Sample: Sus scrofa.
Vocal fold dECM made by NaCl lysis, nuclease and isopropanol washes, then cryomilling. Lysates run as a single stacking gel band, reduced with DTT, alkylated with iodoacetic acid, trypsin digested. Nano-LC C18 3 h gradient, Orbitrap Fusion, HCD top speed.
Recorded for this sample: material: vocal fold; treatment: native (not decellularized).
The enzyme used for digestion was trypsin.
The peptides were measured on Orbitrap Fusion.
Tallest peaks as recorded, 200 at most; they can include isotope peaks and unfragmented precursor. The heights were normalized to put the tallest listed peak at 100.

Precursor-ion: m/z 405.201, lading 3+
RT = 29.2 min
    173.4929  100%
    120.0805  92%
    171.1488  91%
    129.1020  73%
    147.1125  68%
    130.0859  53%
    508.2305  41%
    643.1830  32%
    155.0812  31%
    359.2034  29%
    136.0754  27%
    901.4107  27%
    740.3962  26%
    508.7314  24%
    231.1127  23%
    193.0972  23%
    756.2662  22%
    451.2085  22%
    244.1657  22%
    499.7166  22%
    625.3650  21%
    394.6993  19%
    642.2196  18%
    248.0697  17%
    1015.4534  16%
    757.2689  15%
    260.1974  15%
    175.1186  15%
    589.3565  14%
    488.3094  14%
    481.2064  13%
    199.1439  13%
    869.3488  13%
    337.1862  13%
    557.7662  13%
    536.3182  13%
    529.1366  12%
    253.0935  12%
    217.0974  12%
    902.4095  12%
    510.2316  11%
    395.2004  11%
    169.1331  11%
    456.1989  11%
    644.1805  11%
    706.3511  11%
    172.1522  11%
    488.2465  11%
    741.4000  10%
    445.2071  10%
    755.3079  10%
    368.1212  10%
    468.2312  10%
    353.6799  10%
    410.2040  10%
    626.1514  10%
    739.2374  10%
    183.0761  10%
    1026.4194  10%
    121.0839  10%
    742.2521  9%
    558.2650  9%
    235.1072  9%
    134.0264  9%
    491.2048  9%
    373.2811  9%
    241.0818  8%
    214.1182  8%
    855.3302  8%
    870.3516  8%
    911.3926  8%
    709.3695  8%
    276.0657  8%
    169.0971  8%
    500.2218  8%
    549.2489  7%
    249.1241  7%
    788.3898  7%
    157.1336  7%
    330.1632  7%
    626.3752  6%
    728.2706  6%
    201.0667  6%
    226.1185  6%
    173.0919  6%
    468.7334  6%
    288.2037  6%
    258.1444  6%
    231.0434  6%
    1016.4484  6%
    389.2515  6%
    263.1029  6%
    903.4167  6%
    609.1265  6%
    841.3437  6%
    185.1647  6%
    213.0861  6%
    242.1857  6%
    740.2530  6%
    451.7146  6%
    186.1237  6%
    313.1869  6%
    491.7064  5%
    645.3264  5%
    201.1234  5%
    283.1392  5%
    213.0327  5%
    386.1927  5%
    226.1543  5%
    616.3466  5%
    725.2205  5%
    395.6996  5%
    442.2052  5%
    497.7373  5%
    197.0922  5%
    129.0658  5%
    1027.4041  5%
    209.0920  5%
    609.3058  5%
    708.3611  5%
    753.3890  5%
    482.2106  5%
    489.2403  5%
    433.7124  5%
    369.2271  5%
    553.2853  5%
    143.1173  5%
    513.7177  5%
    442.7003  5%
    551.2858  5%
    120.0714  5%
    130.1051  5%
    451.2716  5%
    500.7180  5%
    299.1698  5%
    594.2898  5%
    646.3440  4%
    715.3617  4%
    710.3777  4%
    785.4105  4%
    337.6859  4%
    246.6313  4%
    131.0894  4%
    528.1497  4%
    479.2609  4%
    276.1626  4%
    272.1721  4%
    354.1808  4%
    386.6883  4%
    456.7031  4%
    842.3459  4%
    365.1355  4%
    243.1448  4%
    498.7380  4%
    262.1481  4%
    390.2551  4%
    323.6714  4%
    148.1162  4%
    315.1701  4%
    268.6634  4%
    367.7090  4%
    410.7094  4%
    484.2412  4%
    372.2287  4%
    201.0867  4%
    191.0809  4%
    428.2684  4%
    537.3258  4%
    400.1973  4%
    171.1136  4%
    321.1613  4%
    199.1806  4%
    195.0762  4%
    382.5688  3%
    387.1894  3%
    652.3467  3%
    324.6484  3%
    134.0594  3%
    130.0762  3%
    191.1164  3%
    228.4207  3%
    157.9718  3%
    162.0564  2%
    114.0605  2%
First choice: VVNC[Carboxymethyl]DHDLLK
Estimated probability: 99%
Alternatives: none
PTMs: carboxymethylation on C4; Intensity explained: 36%; Bonds covered: 9 of 9; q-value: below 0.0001; Neutral mass: 1212.581 Da; Order not fixed by the main ion series: none
Explained peaks: 129.10 (y1-H2O); 130.09 (y1-NH3); 130.11 (y1-H2O isotope); 131.09 (y1-NH3 isotope); 147.11 (y1); 148.12 (y1 isotope); 171.15 (a2); 172.15 (a2 isotope); 199.14 (b2); 242.19 (y2-H2O); 260.20 (y2); 313.19 (b3); 368.12 (internal DHD); 373.28 (y3); 442.21 (y7-H2O^2+); 442.70 (y7-NH3^2+); 451.21 (y7^2+); 451.71 (y7^2+ isotope); 479.26 (internal HDLL); 481.21 (internal DHDL); 482.21 (internal DHDL isotope); 488.31 (y4); 499.72 (y8-NH3^2+); 500.22 (y8-NH3^2+ isotope); 508.23 (y8^2+); 508.73 (y8^2+ isotope); 528.15 (internal NC[Carboxymethyl]DH); 529.14 (internal C[Carboxymethyl]DHD); 549.25 (y9-NH3^2+); 557.77 (y9^2+); 558.27 (y9^2+ isotope); 625.37 (y5); 740.40 (y6); 741.40 (y6 isotope); 901.41 (y7); 902.41 (y7 isotope); 903.42 (y7 2nd isotope); 1015.45 (y8); 1016.45 (y8 isotope)